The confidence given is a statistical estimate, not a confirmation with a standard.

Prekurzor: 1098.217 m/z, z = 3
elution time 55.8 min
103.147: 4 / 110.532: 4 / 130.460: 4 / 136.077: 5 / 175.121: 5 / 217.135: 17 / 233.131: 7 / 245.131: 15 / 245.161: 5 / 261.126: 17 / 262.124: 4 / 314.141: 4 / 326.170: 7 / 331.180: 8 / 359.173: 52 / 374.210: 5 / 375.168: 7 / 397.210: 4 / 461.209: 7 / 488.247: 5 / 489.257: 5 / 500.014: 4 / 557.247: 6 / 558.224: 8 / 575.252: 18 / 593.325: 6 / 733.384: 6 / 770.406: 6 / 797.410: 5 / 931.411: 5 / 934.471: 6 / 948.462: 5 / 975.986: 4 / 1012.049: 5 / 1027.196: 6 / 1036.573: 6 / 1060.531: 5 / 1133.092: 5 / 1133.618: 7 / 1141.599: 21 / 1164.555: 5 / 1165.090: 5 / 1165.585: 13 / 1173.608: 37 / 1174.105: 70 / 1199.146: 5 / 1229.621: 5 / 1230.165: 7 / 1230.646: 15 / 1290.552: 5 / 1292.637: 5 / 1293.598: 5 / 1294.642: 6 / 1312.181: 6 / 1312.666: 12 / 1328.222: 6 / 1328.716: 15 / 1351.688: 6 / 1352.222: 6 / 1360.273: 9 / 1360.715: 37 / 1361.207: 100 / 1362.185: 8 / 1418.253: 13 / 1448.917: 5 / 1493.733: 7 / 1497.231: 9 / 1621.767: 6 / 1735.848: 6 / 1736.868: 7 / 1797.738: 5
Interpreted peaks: 175.121 y1+, 797.410 y6+, 934.471 y7+, 1164.555 y9+, 1292.637 y10+, 1621.767 y13+, 1229.621 y21++, 314.141 b3+, 461.209 b4+, 575.252 b5+, 948.462 b8+, 1362.185 b24++, 557.247 b5-H2O+, 558.224 b5-NH3+, 931.411 b8-NH3+, 136.077 imm Y
Peptide matches:
#1 TDPFNPYLPEVATILETVQETHNIM[+15.9949]TFR (0.90)
Calculated mass: 3291.6122 Da
Intensity explained: 13%
Bonds covered: 12 of 27
Protein match: Hydrogenase (C3Y92_00585, A0A4P6HHI9)
Position in protein: 2-29
Measured neutral mass: 3291.629 Da

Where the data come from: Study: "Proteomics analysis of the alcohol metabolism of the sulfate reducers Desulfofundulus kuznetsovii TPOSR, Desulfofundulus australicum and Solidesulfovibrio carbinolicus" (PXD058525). Experimental condition: material: cells; genotype: wild type; treatment: electron donor: methanol; dose: 20 mM; medium: sulfate basal medium with cobalt and vitamin B12; time: mid-exponential phase. The protease here was trypsin. The spectra come from Orbitrap Exploris 480, and fragmentation was by HCD.